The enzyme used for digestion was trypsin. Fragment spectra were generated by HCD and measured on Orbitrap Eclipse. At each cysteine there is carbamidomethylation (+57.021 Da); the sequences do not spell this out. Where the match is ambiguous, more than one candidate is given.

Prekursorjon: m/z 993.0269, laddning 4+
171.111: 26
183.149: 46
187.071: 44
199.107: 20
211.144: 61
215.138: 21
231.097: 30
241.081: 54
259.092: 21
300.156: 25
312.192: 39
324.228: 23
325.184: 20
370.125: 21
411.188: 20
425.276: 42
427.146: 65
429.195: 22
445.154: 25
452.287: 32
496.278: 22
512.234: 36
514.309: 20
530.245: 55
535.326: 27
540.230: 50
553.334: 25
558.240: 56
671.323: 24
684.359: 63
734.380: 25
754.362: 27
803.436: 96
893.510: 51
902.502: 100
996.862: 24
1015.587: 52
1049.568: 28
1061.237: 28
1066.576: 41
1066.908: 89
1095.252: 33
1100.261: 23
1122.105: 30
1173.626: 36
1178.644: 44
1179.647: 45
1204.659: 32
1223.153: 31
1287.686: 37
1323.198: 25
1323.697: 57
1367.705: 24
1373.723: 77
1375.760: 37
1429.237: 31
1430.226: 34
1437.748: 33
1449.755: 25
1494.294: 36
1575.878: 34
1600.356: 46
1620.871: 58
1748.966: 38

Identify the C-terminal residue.
Lysine (K).

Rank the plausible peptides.
EEEGLITPILQTAETTFAYIKTNNLYIVSTTPRNK
Reliability: high, 99%
Could also be: none close

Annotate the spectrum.
int. GL = 171.11, int. PI-28 = 183.15, int. EG = 187.07, int. TP = 199.11, int. PI = 211.14, int. IT = 215.14, a2 = 231.10, b2-18 = 241.08, b2 = 259.09, int. EGL = 300.16, int. ITP = 312.19, int. PIL = 324.23, b3-18 = 370.13, int. LITP = 425.28, b4-18 = 427.15, int. EEGL = 429.20, b4 = 445.15, int. PILQ = 452.29, y4 = 514.31, a5 = 530.25, b5-18 = 540.23, int. PILQT = 553.33, b5 = 558.24, b6 = 671.32, b7-18 = 754.36, y7 = 803.44, y8 = 902.50, y9 = 1015.59, y28^3 = 1066.58, y28^3+i = 1066.91, y29^3 = 1100.26, y19^2 = 1122.11, y10 = 1178.64, y10+i = 1179.65, y21^2 = 1223.15, y22^2 = 1287.69, y23^2 = 1323.20, parent^3 = 1323.70, y24^2 = 1373.72, y25-17^2 = 1429.24, y25^2 = 1437.75, y26^2 = 1494.29, y14 = 1620.87, y15 = 1748.97